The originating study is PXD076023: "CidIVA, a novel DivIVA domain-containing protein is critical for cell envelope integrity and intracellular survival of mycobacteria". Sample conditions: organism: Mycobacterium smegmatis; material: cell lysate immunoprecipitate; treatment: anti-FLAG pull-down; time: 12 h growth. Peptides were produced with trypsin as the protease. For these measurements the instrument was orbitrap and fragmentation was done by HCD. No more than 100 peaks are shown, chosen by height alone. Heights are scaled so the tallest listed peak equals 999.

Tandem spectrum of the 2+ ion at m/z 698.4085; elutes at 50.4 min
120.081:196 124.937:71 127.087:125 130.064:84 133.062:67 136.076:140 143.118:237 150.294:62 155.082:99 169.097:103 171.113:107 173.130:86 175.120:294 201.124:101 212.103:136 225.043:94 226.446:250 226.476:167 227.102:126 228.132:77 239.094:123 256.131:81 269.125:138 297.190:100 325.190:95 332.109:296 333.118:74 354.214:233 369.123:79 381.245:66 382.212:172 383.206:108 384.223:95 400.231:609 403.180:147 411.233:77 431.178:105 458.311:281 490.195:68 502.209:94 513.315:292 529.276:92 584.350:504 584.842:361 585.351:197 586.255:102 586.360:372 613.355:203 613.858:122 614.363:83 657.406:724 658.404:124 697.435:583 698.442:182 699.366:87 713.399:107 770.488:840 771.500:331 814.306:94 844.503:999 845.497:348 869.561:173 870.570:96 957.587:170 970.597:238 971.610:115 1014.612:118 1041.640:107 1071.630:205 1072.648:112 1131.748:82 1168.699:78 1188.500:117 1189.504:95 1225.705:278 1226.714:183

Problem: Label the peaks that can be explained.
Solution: 175.120 = y1, 400.231 = y4, 513.315 = y5, 584.350 = y6, 844.503 = y8, 957.587 = y9, 1014.612 = y10, 1071.630 = y11, 1168.699 = y12, 584.842 = y12²⁺, 1225.705 = y13, 613.355 = y13²⁺, 171.113 = b2, 228.132 = b3, 325.190 = b4, 382.212 = b5, 383.206 = y4-NH3, 143.118 = a2, 297.190 = a4, 354.214 = a5, 127.087 = int GP-CO, 155.082 = int GP, 212.103 = int GPG, 269.125 = int GPGG, 120.081 = F immonium, 585.351 = y6 isotope, 613.858 = y13²⁺ isotope, 614.363 = y13²⁺ 2nd isotope, 1226.714 = y13 isotope

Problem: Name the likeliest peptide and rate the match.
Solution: AVGPGGLFLALPGAR
Conf.: confident, 99%

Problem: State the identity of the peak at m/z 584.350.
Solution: m/z: 584.350 | Ion: y6 | Description: the last 6 residues (ALPGAR), charge 1+